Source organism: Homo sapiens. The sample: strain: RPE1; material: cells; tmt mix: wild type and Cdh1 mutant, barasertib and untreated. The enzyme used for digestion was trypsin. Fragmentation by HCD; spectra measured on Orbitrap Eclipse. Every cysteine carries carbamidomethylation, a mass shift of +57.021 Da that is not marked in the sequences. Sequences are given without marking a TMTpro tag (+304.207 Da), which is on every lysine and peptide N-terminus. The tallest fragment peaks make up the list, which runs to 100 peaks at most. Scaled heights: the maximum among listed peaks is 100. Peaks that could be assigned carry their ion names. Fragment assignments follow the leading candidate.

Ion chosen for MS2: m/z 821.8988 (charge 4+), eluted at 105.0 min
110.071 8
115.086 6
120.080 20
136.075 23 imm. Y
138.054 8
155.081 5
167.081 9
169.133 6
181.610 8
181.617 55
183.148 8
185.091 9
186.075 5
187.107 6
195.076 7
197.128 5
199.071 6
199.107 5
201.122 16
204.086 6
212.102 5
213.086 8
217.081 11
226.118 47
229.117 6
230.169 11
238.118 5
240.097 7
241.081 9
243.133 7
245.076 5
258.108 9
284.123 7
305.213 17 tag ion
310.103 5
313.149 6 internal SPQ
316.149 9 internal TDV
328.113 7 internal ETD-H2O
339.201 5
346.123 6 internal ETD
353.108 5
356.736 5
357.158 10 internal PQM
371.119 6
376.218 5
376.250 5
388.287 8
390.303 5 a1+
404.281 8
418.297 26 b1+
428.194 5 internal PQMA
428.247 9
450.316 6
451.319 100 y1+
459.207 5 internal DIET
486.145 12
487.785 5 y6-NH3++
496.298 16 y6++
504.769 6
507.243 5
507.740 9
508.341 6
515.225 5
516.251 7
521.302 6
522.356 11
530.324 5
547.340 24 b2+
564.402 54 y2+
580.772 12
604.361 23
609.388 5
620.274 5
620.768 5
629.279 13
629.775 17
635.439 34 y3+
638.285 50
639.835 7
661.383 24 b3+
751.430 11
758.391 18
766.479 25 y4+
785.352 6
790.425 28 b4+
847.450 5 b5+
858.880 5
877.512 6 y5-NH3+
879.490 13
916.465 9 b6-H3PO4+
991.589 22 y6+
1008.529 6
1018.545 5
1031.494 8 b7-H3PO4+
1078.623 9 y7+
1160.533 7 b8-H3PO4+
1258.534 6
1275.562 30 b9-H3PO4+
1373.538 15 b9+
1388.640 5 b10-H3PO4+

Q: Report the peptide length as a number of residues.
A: It contains 23 residues.

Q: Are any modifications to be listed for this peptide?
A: Reportable modification: yes; phosphorylation on S6.

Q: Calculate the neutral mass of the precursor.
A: A neutral mass of 3283.566 Da follows from (m/z − 1.00728) × 4.

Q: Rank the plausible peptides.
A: LENEGS[+79.9663]DEDIETDVLYSPQMALK (prob. 99%)

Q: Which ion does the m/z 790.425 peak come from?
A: Assignment for m/z 790.425: b4+, i.e. the first 4 residues (LENE), charge 1+.

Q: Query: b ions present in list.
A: b1, b2, b3, b4, b5 and b9.

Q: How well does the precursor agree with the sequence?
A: The calculated m/z comes out at 821.8999, for an error of -1.3 ppm.